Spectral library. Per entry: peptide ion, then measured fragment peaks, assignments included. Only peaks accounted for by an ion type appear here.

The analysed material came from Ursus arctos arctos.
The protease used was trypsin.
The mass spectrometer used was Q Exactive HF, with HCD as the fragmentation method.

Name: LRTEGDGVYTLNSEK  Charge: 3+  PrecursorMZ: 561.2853
129.1024 / 13 "y1-H2O+"
130.0865 / 5 "y1-NH3+"
136.0758 / 100 "imm Y"
147.1127 / 9 "y1+"
173.0558 / 3 "internal GD"
184.0717 / 2 "internal NS-H2O"
187.1441 / 10 "internal TL-CO"
202.0830 / 7 "internal NS"
215.1392 / 5 "internal TL"
217.0820 / 2 "internal SE"
228.1342 / 4 "internal LN"
230.0788 / 3 "internal GDG"
231.0994 / 3 "internal TE"
237.1234 / 13 "internal YT-CO"
247.1077 / 6 "internal YT-H2O"
253.1660 / 9 "b2-NH3+"
258.1442 / 6 "y2-H2O+"
265.1185 / 9 "internal YT"
270.1925 / 5 "b2+"
276.1559 / 5 "y2+"
313.1147 / 2 "internal NSE-H2O"
315.1661 / 3 "internal LNS"
329.1826 / 2 "internal TLN"
331.1241 / 3 "internal NSE"
345.1761 / 2 "y3-H2O+"
363.1874 / 18 "y3+"
459.2209 / 2 "y4-H2O+"
460.2069 / 8 "y4-NH3+"
472.2887 / 2 "a4+"
477.2310 / 26 "y4+"
500.2839 / 7 "b4+"
557.3043 / 6 "b5+"
590.3148 / 29 "y5+"
654.3185 / 2 "b6-H2O+"
672.3317 / 25 "b6+"
691.3632 / 33 "y6+"
701.3538 / 10 "a7+"
711.3397 / 3 "b7-H2O+"
729.3533 / 72 "b7+"
800.4265 / 26 "a8+"
810.4092 / 2 "b8-H2O+"
828.4211 / 25 "b8+"
836.4151 / 6 "y7-H2O+"
854.4261 / 23 "y7+"
991.4853 / 2 "b9+"
ID confidence: high, 99%

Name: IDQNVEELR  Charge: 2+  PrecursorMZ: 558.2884
84.0450 / 11 "imm E-H2O"
86.0970 / 100 "imm L/I"
88.0398 / 3 "imm D"
101.0714 / 20 "imm Q"
102.0555 / 3 "imm E"
158.0926 / 3 "y1-NH3+"
175.1190 / 18 "y1+"
186.1244 / 2 "internal NV-CO"
201.1234 / 13 "a2+"
214.1195 / 2 "internal NV"
229.1182 / 10 "b2+"
243.1099 / 3 "internal QN"
244.0926 / 7 "internal DQ"
271.1770 / 2 "y2-NH3+"
288.2027 / 19 "y2+"
357.1779 / 3 "b3+"
358.1326 / 3 "internal DQN"
399.2370 / 2 "y3-H2O+"
417.2460 / 12 "y3+"
435.2276 / 11 "y7-H2O++"
454.1913 / 2 "b4-NH3+"
471.2168 / 2 "b4+"
528.2780 / 4 "y4-H2O+"
546.2881 / 30 "y4+"
645.3572 / 18 "y5+"
742.3776 / 5 "y6-NH3+"
759.3993 / 26 "y6+"
869.4503 / 3 "y7-H2O+"
870.4338 / 10 "y7-NH3+"
887.4571 / 17 "y7+"
984.4796 / 3 "y8-H2O+"
985.4664 / 4 "y8-NH3+"
1002.4859 / 24 "y8+"
ID confidence: high, 99%

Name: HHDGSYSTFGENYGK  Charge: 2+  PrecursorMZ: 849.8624
120.0810 / 6 "imm F"
129.1024 / 22 "y1-H2O+"
130.0865 / 9 "y1-NH3+"
136.0757 / 18 "imm Y"
147.1128 / 13 "y1+"
186.1237 / 11 "y2-H2O+"
187.0713 / 5 "internal GE"
204.1344 / 41 "y2+"
247.1302 / 19 "a2+"
250.1179 / 5 "internal NY-CO"
253.0930 / 21 "internal HD"
275.1252 / 100 "b2+"
278.1135 / 4 "internal NY"
301.1143 / 8 "internal GEN"
367.1980 / 31 "y3+"
372.1412 / 26 "b3-H2O+"
390.1523 / 12 "b3+"
447.1736 / 4 "b4+"
448.1809 / 4 "internal FGEN"
481.2411 / 31 "y4+"
516.1956 / 4 "b5-H2O+"
534.2041 / 5 "b5+"
545.2193 / 5 "b10++"
609.7385 / 7 "b11++"
610.2860 / 10 "y5+"
650.2766 / 6 "y6-NH3+"
666.7642 / 5 "b12++"
667.3043 / 32 "y6+"
669.2761 / 5 "a6+"
679.2579 / 7 "b6-H2O+"
697.2689 / 9 "b6+"
748.2941 / 6 "b13++"
766.2905 / 6 "b7-H2O+"
772.3260 / 11 "y14-H2O++"
781.3315 / 59 "y14++"
784.3024 / 7 "b7+"
797.3461 / 4 "y7-NH3+"
814.3748 / 20 "y7+"
840.8549 / 9 "precursor-H2O++"
841.3506 / 13 "precursor-NH3++"
867.3403 / 11 "b8-H2O+"
885.3494 / 8 "b8+"
915.4203 / 13 "y8+"
1002.4528 / 19 "y9+"
1004.4206 / 5 "a9+"
1014.3997 / 7 "b9-H2O+"
1032.4169 / 12 "b9+"
1089.4355 / 8 "b10+"
1165.5194 / 10 "y10+"
1200.4622 / 4 "b11-H2O+"
1218.4788 / 16 "b11+"
1252.5502 / 5 "y11+"
1309.5702 / 32 "y12+"
1332.5243 / 17 "b12+"
1406.5917 / 7 "y13-H2O+"
1407.5797 / 8 "y13-NH3+"
1424.5972 / 53 "y13+"
1467.5929 / 4 "a13+"
1495.5839 / 7 "b13+"
1552.6210 / 5 "b14+"
1561.6622 / 10 "y14+"
ID confidence: high, 99%